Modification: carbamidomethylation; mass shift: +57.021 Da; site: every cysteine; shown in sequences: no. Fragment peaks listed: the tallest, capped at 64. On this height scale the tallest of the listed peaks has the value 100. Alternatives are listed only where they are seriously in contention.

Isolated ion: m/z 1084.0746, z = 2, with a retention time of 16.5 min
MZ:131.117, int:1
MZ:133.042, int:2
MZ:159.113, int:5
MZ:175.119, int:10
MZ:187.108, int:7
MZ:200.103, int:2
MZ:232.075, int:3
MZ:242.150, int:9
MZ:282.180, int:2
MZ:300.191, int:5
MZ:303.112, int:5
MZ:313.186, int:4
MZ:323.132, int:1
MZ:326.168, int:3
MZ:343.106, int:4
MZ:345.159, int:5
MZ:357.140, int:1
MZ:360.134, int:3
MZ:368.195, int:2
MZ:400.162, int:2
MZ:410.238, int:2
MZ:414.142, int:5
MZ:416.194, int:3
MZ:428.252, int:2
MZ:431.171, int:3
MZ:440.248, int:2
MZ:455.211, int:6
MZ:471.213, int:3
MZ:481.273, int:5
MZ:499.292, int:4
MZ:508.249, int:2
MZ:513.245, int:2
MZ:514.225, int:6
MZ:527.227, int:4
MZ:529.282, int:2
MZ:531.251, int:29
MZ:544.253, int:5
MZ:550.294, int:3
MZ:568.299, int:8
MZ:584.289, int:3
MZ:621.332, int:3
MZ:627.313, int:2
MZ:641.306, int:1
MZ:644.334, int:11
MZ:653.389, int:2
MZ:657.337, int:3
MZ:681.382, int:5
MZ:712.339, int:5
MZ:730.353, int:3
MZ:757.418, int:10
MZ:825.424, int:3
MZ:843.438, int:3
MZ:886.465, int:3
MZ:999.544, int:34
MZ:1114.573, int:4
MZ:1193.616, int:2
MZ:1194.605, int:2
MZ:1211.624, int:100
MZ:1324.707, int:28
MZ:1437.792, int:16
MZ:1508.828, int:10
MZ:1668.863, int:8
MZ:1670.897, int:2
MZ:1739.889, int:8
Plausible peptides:
  SVIQACALLPDLEILPSGDR (confidence 0.99)
Modifications: only the fixed ones; Molecular formula: C94H159N25O31S; Calculated mass: 2166.1355 Da; Explained intensity: 90%; Backbone bonds with an ion: 15 of 19; Observed mass: 2166.135 Da
Explained peaks: 133.042 (Imm-C(cam)), 159.113 (a2), 175.119 (y1), 187.108 (b2), 200.103 (internal QA), 232.075 (internal AC), 242.150 (internal IQ), 282.180 (b3-18), 300.191 (b3), 303.112 (internal ACA), 313.186 (internal IQA), 326.168 (internal LPD), 345.159 (internal CAL), 357.140 (internal PSGD), 360.134 (internal QAC), 410.238 (b4-18), 416.194 (internal ACAL), 428.252 (b4), 431.171 (internal QACA), 455.211 (internal PDLE), 481.273 (b5-18), 499.292 (b5), 513.245 (y5-18), 514.225 (y5-17), 531.251 (y5), 568.299 (internal PDLEI), 627.313 (y6-17), 641.306 (b6-18), 644.334 (y6), 681.382 (internal PDLEIL), 712.339 (b7-18), 730.353 (b7), 757.418 (y7), 825.424 (b8-18), 843.438 (b8), 886.465 (y8), 999.544 (y9), 1114.573 (y10), 1193.616 (y11-18), 1194.605 (y11-17), 1211.624 (y11), 1324.707 (y12), 1437.792 (y13), 1508.828 (y14), 1668.863 (y15), 1739.889 (y16)

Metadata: Enzymatic digestion was performed using trypsin. The measurements were made on Orbitrap Fusion Lumos.